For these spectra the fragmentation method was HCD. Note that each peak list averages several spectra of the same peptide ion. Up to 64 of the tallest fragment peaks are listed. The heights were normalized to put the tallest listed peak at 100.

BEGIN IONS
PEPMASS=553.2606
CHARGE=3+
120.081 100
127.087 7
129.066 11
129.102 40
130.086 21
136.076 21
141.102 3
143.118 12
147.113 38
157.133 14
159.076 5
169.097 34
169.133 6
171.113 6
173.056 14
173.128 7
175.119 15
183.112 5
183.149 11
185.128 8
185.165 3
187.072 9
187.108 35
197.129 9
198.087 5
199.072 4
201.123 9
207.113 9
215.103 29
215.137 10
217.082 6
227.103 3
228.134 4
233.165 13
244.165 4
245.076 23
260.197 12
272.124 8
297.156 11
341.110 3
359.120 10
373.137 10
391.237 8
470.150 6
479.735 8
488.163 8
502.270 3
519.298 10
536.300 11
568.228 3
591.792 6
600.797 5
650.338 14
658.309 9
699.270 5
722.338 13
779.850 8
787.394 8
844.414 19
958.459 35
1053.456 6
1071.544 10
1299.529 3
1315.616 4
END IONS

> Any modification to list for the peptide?
No modification to report.

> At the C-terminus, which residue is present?
Lysine, symbol K.

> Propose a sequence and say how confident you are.
1) VDGADEINGHMQMIK (prob. 99%)

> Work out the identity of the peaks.
129.10 -> y1-H2O, 130.09 -> y1-NH3, 147.11 -> y1, 187.11 -> a2, 215.10 -> b2, 260.20 -> y2, 272.12 -> b3, 359.12 -> int(DGAD), 373.14 -> int(GADE), 391.24 -> y3, 479.74 -> y8^2, 502.27 -> y4-NH3, 519.30 -> y4, 591.79 -> y10-H2O^2, 600.80 -> y10^2, 650.34 -> y5, 658.31 -> y11^2, 722.34 -> y13^2, 779.85 -> y14^2, 787.39 -> y6, 844.41 -> y7, 958.46 -> y8, 1071.54 -> y9, 1315.62 -> y11

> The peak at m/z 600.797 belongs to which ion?
The signal at m/z 600.797 is annotated y10^2: the last 10 residues (EINGHMQMIK), charge 2+.